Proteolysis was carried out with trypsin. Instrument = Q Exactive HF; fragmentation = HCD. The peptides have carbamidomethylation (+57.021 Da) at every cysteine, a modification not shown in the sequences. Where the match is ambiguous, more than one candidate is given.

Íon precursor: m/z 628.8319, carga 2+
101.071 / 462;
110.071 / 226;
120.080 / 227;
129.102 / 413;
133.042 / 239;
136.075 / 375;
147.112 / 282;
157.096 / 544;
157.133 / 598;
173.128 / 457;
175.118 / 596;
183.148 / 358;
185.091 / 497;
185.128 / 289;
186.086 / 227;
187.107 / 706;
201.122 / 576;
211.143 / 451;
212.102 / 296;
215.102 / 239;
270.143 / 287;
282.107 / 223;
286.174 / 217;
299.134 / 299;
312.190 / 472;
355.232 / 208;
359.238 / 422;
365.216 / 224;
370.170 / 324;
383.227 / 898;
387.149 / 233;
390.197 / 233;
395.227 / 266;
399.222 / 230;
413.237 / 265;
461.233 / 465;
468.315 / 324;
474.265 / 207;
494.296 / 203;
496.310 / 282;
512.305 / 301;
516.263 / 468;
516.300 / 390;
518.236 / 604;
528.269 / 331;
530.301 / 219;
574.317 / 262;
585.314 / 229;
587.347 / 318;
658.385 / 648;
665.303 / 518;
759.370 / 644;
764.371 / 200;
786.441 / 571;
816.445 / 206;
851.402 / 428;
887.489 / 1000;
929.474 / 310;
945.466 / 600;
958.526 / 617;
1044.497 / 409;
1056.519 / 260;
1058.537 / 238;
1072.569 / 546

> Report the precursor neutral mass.
It comes to 1255.649 Da, via (m/z − 1.00728) × 2.

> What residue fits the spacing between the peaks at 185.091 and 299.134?
Peak-to-peak difference 114.043; matches asparagine (N), residue mass 114.043.

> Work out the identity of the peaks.
175.118 -> y1, 359.238 -> y3, 887.489 -> y8, 958.526 -> y9, 1072.569 -> y10, 585.314 -> y11^2, 185.091 -> b2, 299.134 -> b3, 370.170 -> b4, 282.107 -> b3-NH3, 157.096 -> a2, 101.071 -> Imm-Q

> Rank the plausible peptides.
SPNASQALELAR - 0.99

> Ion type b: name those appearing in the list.
b2, b3 and b4.